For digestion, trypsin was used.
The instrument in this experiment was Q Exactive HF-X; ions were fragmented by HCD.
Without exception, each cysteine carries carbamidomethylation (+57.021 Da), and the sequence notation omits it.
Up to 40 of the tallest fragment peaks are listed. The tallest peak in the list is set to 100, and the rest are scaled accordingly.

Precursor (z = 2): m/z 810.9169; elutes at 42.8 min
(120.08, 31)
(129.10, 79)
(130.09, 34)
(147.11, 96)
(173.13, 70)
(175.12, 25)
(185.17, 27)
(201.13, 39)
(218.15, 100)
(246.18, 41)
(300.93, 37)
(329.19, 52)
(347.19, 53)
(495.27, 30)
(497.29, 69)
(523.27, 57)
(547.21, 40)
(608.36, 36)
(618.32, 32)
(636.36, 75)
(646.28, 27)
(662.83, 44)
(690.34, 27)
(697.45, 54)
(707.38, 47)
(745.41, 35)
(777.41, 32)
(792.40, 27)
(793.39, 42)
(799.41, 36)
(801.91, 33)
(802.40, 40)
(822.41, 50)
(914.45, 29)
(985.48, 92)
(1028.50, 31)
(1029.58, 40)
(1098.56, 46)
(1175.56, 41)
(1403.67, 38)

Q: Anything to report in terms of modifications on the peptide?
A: Yes, this peptide carries deamidation on N9.

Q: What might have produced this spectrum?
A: AGLGSHIYN[Deamidated]NFVEAK
P(correct): 99%

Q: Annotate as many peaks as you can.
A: y1 (147.11), y2 (218.15), y3 (347.19), y6 (707.38), y7 (822.41), y8 (985.48), y9 (1098.56), y10^2 (618.32), y12^2 (690.34), b6 (523.27), b7 (636.36), b8 (799.41), b9 (914.45), b10 (1028.50), b11 (1175.56), b13 (1403.67), y1-H2O (129.10), y1-NH3 (130.09), y2-NH3 (201.13), y3-H2O (329.19), a6 (495.27), a7 (608.36), prec-H2O^2 (801.91), prec-NH3^2 (802.40), F immonium (120.08)

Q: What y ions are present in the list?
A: y1, y2, y3, y6, y7, y8, y9, y10 and y12.